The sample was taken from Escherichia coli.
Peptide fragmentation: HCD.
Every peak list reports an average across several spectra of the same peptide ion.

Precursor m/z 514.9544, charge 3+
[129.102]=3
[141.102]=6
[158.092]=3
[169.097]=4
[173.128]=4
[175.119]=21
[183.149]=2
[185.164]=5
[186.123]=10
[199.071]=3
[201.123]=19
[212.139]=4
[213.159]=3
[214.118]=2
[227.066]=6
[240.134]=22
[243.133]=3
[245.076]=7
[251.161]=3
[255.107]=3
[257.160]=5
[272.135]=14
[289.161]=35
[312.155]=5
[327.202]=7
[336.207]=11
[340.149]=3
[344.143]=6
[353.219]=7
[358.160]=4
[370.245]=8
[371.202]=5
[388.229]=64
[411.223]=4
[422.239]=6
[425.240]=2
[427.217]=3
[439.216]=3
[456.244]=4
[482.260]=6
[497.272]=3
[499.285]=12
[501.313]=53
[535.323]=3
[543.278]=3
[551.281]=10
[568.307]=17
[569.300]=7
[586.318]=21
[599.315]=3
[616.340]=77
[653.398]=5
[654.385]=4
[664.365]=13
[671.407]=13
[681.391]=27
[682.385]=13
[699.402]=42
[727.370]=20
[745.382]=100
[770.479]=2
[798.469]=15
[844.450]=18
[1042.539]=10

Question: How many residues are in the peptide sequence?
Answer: The peptide has 13 residues.

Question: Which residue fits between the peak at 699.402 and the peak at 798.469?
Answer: Observed 99.067, residue mass 99.068, matched to valine (V).

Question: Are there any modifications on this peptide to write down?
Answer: Reportable modification: yes; carbamidomethylation on the N-terminus.

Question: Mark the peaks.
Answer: y1 at 175.119, y2 at 289.161, y3 at 388.229, y4 at 501.313, y4++ at 251.161, y5 at 616.340, y6 at 745.382, y7 at 844.450, b2 at 257.160, b3 at 370.245, b4 at 499.285, b5 at 586.318, b6 at 699.402, b7 at 798.469, b9 at 1042.539, y1-NH3 at 158.092, y2-NH3 at 272.135, y3-NH3 at 371.202, y5-NH3 at 599.315, y6-H2O at 727.370, b2-NH3 at 240.134, b3-NH3 at 353.219, b4-NH3 at 482.260, b5-H2O at 568.307, b6-H2O at 681.391, a6 at 671.407, a7 at 770.479, int. SL-CO at 173.128, int. LV-CO at 185.164, int. VN-CO at 186.123, int. SL at 201.123, int. LV at 213.159, int. VN at 214.118, int. ED-H2O at 227.066, int. LE at 243.133, int. ED at 245.076, int. LVN at 327.202, int. EDL-H2O at 340.149, int. VED at 344.143, int. EDL at 358.160, b6-H2O M+1 at 682.385

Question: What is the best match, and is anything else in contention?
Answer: [+57.0215]-AKLESLVEDLVNR
Reliability: 0.95

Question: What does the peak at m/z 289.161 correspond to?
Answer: It is y2 at m/z 289.161: the last 2 residues (NR), charge 1+.

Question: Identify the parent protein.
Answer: Chaperone protein DnaK (dnaK, P0A6Y8), residues 303 to 315.

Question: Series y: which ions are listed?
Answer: y1, y2, y3, y4, y5, y6 and y7.

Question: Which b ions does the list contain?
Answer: b2, b3, b4, b5, b6, b7 and b9.